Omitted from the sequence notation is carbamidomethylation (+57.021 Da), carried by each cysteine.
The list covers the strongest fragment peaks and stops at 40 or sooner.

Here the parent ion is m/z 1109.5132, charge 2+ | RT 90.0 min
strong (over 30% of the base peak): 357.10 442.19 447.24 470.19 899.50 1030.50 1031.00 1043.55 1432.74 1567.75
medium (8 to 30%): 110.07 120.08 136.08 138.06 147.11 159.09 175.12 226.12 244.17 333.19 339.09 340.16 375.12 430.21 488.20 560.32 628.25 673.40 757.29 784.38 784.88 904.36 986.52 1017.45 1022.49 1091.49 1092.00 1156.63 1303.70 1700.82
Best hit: (+43.01)-DPQNCQEFLGSPELINWK (confidence 99%)
Mods: carbamylation on the N-terminus
Bonds covered: 12 of 17
What each peak is:
| m/z | ion |
|---|---|
| 147.11 | y1 |
| 333.19 | y2 |
| 447.24 | y3 |
| 560.32 | y4 |
| 673.40 | y5 |
| 899.50 | y7 |
| 986.52 | y8 |
| 1043.55 | y9 |
| 1156.63 | y10 |
| 1303.70 | y11 |
| 1432.74 | y12 |
| 1030.50 | y17²⁺ |
| 430.21 | y3-NH3 |
| 226.12 | int PQ |
| 340.16 | int PQN |
| 628.25 | int PQNCQ |
| 757.29 | int PQNCQE |
| 120.08 | imm F |
| 159.09 | imm W |
| 1031.00 | y17²⁺ M+1 |

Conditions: The origin of the sample is Homo sapiens. Proteolysis was carried out with trypsin. Precursors were fragmented using HCD.